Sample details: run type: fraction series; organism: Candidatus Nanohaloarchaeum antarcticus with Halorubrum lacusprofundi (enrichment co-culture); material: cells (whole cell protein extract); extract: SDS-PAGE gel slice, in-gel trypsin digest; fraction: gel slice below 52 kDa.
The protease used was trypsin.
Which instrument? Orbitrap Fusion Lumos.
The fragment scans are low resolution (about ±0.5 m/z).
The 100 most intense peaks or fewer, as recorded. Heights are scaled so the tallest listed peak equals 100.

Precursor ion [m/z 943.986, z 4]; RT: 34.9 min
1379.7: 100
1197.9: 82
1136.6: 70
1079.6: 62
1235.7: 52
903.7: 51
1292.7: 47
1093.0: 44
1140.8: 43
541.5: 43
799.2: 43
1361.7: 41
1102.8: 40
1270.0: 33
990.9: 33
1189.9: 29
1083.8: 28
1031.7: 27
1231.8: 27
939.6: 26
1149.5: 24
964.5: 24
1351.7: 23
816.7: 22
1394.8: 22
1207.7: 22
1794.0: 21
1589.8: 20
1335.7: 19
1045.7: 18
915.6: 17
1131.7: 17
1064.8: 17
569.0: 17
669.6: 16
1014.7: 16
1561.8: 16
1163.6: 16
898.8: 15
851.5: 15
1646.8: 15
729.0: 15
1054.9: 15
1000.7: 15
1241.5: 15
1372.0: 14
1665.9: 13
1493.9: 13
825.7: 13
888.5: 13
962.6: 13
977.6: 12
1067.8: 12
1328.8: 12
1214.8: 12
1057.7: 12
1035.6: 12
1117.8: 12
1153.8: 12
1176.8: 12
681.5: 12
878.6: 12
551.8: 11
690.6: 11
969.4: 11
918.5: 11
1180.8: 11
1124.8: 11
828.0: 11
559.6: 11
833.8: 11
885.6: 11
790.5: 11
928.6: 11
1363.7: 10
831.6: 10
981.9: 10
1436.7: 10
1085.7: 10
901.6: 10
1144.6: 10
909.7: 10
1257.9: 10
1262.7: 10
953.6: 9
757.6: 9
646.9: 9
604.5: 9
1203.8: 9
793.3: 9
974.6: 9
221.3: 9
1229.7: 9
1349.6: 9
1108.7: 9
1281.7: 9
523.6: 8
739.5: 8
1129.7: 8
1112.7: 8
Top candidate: TFSERETIDGVGSPLGFGKEGDVYEAQSFKPLALK (high)
Mods: none
Chemical formula: C170H262N42O55
Theoretical neutral mass: 3771.8996 Da
Measured neutral mass: 3771.915 Da
Residues the ladder does not order: T1-T7, G18-E20, G21-D22, P31-K35
Identified fragments:
  1379.7 b13
  1197.9 y22^2
  1136.6 b10
  1079.6 b9
  1235.7 b11
  903.7 y8
  1292.7 b12
  1093.0 y20^2
  1140.8 b22^2
  541.5 y5
  799.2 y22^3
  1361.7 b13-H2O
  1102.8 y10
  1270.0 y24^2
  990.9 y18^2
  1031.7 y9
  1231.8 y11
  939.6 parent-H2O^4
  1149.5 y21^2
  964.5 b8
  1351.7 a13
  816.7 y7
  1394.8 y12
  1207.7 a11
  1794.0 b17
  1589.8 b15
  1131.7 b22-H2O^2
  569.0 b10^2
  669.6 y6
  1014.7 y9-NH3
  1561.8 a15
  851.5 b7
  1646.8 b16
  1054.9 b20^2
  1241.5 y23^2
  1372.0 b26^2
  1493.9 y13
  888.5 b17-H2O^2
  1214.8 y11-NH3
  690.6 b13^2
  833.8 y15^2
  885.6 y8-H2O
  1085.7 y10-NH3
  1262.7 b24-H2O^2
  646.9 b12^2
  221.3 a2